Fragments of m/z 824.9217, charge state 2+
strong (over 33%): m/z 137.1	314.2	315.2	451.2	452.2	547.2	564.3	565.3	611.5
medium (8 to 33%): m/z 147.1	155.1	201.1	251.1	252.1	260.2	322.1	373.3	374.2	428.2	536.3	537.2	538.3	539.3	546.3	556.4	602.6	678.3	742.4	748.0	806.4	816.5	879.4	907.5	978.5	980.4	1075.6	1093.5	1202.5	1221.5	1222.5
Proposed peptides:
1) FGLESHAHTIQIC(+57.02)K(+8.01), 99%
Modifications: carbamidomethylation on C13 and a heavy SILAC label on K14
Formula: C66[13C]6H113N19[15N]2O21S
Order not shown by the fragments: F1-E4, S5-H6
Explained peaks: {"y2": 315.2, "b11^2+": 611.5, "y1-18": 137.1, "b10^2+": 547.2, "b7": 742.4, "b11": 1221.5, "y3": 428.2, "y4": 556.4, "b10": 1093.5, "y8": 978.5, "y7": 907.5, "y1": 155.1, "y10": 1202.5, "b13^2+": 748.0, "b9": 980.4, "b8": 879.4, "b10-18": 1075.6}

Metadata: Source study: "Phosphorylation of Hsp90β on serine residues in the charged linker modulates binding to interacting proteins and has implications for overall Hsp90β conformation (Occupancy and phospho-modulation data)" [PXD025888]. The sample was prepared from Homo sapiens. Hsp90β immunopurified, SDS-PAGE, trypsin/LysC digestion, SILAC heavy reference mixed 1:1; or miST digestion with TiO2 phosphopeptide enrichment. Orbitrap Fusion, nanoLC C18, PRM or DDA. Data were collected on Orbitrap Fusion. Fragment masses are of low resolution, good to about 0.5 m/z.